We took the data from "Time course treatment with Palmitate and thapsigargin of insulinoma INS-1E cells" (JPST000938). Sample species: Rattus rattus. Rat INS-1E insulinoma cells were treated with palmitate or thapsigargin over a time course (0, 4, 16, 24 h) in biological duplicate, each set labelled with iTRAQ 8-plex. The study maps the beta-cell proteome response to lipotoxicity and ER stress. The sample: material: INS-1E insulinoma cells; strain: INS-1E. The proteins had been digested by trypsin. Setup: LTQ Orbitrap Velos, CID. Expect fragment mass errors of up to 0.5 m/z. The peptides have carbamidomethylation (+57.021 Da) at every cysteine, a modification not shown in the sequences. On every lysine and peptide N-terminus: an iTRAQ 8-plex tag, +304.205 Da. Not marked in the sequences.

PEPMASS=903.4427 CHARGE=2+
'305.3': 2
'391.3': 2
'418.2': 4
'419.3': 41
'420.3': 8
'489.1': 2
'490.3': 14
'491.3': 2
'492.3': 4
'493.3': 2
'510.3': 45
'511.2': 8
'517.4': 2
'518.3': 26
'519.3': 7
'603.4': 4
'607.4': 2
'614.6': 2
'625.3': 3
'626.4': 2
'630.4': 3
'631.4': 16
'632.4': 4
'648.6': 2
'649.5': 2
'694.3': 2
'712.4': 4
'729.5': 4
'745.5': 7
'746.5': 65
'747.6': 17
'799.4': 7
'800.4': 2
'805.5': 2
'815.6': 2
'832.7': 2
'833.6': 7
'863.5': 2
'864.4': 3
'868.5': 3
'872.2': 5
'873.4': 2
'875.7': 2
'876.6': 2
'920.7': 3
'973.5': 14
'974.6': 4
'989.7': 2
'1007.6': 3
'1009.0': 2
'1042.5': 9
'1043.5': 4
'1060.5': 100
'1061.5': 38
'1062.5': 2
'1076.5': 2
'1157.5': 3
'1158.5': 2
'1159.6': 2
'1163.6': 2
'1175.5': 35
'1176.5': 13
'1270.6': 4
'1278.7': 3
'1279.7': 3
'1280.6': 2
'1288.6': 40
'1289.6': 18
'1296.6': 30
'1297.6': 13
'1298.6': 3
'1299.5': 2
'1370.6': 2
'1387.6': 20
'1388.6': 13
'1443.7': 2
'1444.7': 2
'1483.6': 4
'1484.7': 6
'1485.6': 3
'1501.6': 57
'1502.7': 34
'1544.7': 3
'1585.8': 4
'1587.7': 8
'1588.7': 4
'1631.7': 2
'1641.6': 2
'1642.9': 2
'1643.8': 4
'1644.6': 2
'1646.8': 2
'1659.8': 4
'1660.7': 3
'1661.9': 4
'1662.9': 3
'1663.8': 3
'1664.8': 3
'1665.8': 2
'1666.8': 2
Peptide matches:
#1 NVLDSSSSSDFTSR - almost certain
Chemical formula: C67[13C]7H120N21[15N]O30
Monoisotopic mass: 1804.8746 Da
Precursor error: -2.1 ppm
Explained intensity: 74%
Neutral mass: 1804.871 Da
Order not shown by the fragments: none
Ions assigned: 419.3 = b(1); 420.3 = b(1) M+1; 490.3 = a(2); 492.3 = y(4)-18; 510.3 = y(4); 511.2 = y(4) M+1; 518.3 = b(2); 519.3 = b(2) M+1; 603.4 = a(3); 625.3 = y(5); 631.4 = b(3); 632.4 = b(3) M+1; 712.4 = y(6); 729.5 = b(4)-17; 746.5 = b(4); 747.6 = b(4) M+1; 799.4 = y(7); 800.4 = y(7) M+1; 833.6 = b(5); 973.5 = y(9); 974.6 = y(9) M+1; 989.7 = b(7)-18; 1007.6 = b(7); 1042.5 = y(10)-18; 1060.5 = y(10); 1061.5 = y(10) M+1; 1076.5 = b(8)-18; 1157.5 = y(11)-18; 1163.6 = b(9)-18; 1175.5 = y(11); 1176.5 = y(11) M+1; 1270.6 = y(12)-18; 1278.7 = b(10)-18; 1279.7 = b(10)-17; 1280.6 = b(10)-17 M+1; 1288.6 = y(12); 1289.6 = y(12) M+1; 1296.6 = b(10); 1297.6 = b(10) M+1; 1387.6 = y(13); 1388.6 = y(13) M+1; 1443.7 = b(11); 1444.7 = b(11) M+1; 1544.7 = b(12); 1631.7 = b(13)